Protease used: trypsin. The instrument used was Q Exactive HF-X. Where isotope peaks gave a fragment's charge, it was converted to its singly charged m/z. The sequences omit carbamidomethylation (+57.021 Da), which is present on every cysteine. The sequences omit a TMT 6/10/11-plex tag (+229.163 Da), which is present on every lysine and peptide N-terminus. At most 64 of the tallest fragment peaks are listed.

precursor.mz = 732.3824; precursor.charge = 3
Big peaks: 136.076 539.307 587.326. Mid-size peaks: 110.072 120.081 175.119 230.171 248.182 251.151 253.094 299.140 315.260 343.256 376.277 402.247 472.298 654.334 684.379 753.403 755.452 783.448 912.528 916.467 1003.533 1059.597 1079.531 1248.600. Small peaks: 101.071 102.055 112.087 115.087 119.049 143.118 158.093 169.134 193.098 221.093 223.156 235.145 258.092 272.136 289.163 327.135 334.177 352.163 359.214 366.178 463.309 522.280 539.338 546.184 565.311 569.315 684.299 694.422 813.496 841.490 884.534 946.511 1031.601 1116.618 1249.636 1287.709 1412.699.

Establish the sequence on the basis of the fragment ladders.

Precursor m/z = 732.3824, charge = 3+, neutral mass = 2194.125 Da.

y fragments, read from the C-terminus, starting with one water and one proton (19.018):
y1 175.119: +156.101 = R
y2 289.163: +114.044 = N
y3 402.247: +113.084 = L/I
y4 539.307: +137.060 = H
y5 654.334: +115.027 = D
y6 753.403: +99.069 = V
y7 916.467: +163.064 = Y
y8 1079.531: +163.064 = Y
y10 1249.636: +170.105 = possibly A + V, or G + L/I (order not shown)
y11 1412.699: +163.063 = Y
From the final y ion to the full peptide (MH+): 782.43 = a gap, not read here

With a proton (1.007) as the starting point, the b ladder from the N-terminus reads:
b1 343.256: +342.249 = L/I with the terminal +229.16
b2 472.298: +129.042 = E
b3 587.326: +115.028 = D
b4 684.379: +97.053 = P
b5 783.448: +99.069 = V
b6 946.511: +163.063 = Y
b7 1003.533: +57.022 = G
b8 1116.618: +113.085 = L/I

The spectrum matches IEDPVYGIYYVDHINR, whose calculated mass is 2194.126 Da. The ladders do not distinguish L from I.

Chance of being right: 99%
Peak labels: immonium Y (136.076), b3 (587.326), y4 (539.307), b5 (783.448), whole tag (230.171), b4 (684.379), b7 (1003.533), immonium H (110.072), y1 (175.119), y8 (1079.531), y5 (654.334), y7 (916.467), a5 (755.452), y6 (753.403), b2 (472.298), b1 (343.256), int. YY-CO (299.140), a1 (315.260), int. DH (253.094), y3 (402.247), int. HI (251.151), y10 (1249.636), y4-NH3 (522.280), int. YG (221.093), b6 (946.511), int. VDH (352.163), y2 (289.163), int. HI-CO (223.156), immonium R-NH3 (112.087), y2-NH3 (272.136), y11 (1412.699), b8 (1116.618), int. YGI (334.177), int. DHI (366.178), int. YY (327.135), b3-H2O (569.315), y1-NH3 (158.093), int. YG-CO (193.098), immonium E (102.055)